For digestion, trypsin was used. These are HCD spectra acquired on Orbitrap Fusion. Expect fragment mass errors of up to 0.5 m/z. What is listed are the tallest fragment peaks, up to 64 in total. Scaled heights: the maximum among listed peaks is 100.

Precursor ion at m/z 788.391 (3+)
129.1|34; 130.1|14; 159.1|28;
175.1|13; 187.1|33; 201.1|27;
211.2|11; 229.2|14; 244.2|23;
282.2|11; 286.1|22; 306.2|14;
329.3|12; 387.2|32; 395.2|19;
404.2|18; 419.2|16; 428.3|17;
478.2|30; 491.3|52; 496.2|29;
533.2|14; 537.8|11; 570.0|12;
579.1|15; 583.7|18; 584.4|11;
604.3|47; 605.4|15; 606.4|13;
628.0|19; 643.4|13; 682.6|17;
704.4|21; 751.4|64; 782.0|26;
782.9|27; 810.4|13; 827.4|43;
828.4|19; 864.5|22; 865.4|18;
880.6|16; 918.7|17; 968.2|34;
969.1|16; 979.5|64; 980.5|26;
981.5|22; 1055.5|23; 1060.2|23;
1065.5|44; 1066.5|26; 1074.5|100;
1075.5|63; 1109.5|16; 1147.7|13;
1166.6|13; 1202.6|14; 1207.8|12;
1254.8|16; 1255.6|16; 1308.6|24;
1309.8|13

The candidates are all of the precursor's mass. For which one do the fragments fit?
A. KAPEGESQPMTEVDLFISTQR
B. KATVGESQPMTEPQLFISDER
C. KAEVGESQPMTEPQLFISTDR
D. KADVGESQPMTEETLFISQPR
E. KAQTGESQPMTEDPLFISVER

Option: A; peptide: KAPEGESQPMTEVDLFISTQR. Match counts for b and y ions: 16 for A, 4 for B, 6 for C, 2 for D and 6 for E.

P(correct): 99%
Marked peaks: 175.1 y1 | 286.1 y2-17 | 387.2 y3-17 | 404.2 y3 | 491.3 y4 | 570.0 b11-18^2 | 579.1 b11^2 | 604.3 y5 | 605.4 y5+i | 643.4 b12^2 | 751.4 y6 | 810.4 b8-17 | 827.4 b8 | 828.4 b8+i | 864.5 y7 | 880.6 b16^2 | 979.5 y8 | 1055.5 b10 | 1207.8 y10 | 1308.6 y11 | 1309.8 y11+i